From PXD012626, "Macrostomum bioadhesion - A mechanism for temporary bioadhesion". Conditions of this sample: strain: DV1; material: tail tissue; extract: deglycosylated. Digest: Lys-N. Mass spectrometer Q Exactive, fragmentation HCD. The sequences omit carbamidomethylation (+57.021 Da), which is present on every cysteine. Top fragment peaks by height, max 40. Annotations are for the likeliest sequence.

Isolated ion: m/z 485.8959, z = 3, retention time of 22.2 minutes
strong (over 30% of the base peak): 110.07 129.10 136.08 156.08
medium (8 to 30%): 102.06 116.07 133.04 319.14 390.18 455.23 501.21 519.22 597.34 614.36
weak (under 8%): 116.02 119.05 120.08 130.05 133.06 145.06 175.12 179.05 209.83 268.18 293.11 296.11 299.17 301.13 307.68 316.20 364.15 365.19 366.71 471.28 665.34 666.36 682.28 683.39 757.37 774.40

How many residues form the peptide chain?
A total of 11 residues.

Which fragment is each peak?
156.08: y1
319.14: y2
390.18: y3
519.22: y4
682.28: y5
614.36: b5
307.68: b5^2
774.40: b6
301.13: y2-H2O
501.21: y4-H2O
268.18: b2-NH3
597.34: b5-NH3
299.17: b5-NH3^2
757.37: b6-NH3
293.11: internal-YE
364.15: internal-YEA
102.06: Imm-E
110.07: Imm-H
133.04: Imm-C(cam)
136.08: Imm-Y

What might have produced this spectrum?
KRITDCYEAYH
Match confidence: firm
Runners-up: none close